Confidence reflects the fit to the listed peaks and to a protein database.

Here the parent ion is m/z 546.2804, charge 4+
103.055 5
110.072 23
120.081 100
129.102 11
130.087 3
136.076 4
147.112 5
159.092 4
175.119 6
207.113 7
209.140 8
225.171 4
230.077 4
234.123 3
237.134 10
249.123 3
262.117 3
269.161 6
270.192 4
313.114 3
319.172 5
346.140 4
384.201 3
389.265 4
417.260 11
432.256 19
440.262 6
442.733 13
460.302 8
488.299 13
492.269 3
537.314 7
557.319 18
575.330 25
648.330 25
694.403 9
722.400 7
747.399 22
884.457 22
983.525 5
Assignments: imm(F) (120.081), y6+ (648.330), b5+ (575.330), imm(H) (110.072), y8+ (884.457), y7+ (747.399), y4+ (432.256), b5-H2O+ (557.319), y8++ (442.733), b4+ (488.299), b3+ (417.260), int. VH (237.134), a6+ (694.403), a4+ (460.302), int. VH-CO (209.140), b6+ (722.400), y1+ (175.119), y9+ (983.525), y3+ (319.172), a3+ (389.265), b2+ (270.192), int. ND (230.077), int. FN (262.117), int. TF (249.123), int. FVH (384.201), y9++ (492.269), int. FN-CO (234.123)
Best match: RIFASFNDTFVHVTDLSGR [99%]
Modified residues: none; Theoretical neutral mass: 2181.0967 Da; Precursor mass error: -1.9 ppm; Explained intensity: 85%; Cleavages seen: 12 of 18; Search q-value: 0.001; Protein match: Small ribosomal subunit protein uS11 (rps-14, P19115); Protein positions: 31-49; Protein's organism: Neurospora crassa; Specificity: one end was not made by the enzyme

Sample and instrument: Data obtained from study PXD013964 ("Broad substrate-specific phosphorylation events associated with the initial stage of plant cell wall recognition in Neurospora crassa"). Organism: Neurospora crassa. Recorded for this sample: strain: FGSC 2489; genotype: wild type; medium: Vogel's salts, pre-grown on 2% sucrose; treatment: glucomannodextrins; dose: 2 mM; time: 2 minute. The digest was prepared with trypsin. Note that the instrument was Q Exactive.